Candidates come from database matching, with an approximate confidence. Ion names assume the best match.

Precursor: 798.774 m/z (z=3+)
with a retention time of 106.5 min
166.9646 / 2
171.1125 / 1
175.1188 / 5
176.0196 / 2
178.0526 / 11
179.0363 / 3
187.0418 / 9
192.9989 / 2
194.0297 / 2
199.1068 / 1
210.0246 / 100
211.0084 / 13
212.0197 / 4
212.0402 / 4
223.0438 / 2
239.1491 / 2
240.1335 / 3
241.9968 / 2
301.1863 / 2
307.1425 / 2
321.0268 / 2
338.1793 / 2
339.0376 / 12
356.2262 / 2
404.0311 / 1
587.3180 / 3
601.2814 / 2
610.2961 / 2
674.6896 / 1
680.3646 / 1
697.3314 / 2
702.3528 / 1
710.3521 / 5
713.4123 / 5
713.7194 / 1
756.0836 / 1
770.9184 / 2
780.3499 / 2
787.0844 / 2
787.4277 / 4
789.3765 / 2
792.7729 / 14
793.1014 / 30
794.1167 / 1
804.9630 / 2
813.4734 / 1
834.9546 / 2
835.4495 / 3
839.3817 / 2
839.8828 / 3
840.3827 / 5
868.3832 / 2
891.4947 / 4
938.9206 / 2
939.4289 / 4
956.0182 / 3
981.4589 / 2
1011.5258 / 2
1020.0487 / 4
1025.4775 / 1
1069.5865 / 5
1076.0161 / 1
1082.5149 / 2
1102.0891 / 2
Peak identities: 175.1188 (y1+), 713.4123 (y12++), 770.9184 (y13++), 834.9546 (y14++), 891.4947 (y15++), 956.0182 (y16++), 1020.0487 (y17++), 680.3646 (y17+++), 1069.5865 (y18++), 756.0836 (y19+++), 356.2262 (b3+), 1011.5258 (y17-NH3++), 239.1491 (b2-H2O+), 240.1335 (b2-NH3+), 1102.0891 (b19-NH3++), 792.7729 (p-H2O+++), 793.1014 (p-NH3+++), 835.4495 (y14++ M+1)
Peptide matches:
1. QKVQELQDKLSPLAQELRDR (confidence 90%)
Intensity explained: 28% | Bonds covered: 9 of 19 | Source protein: Apolipoprotein A-I (APOA1, P15497) | Organism: Bos taurus

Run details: The study covers Homo sapiens and Mus musculus. Digestion was done with trypsin. Recorded on Q Exactive.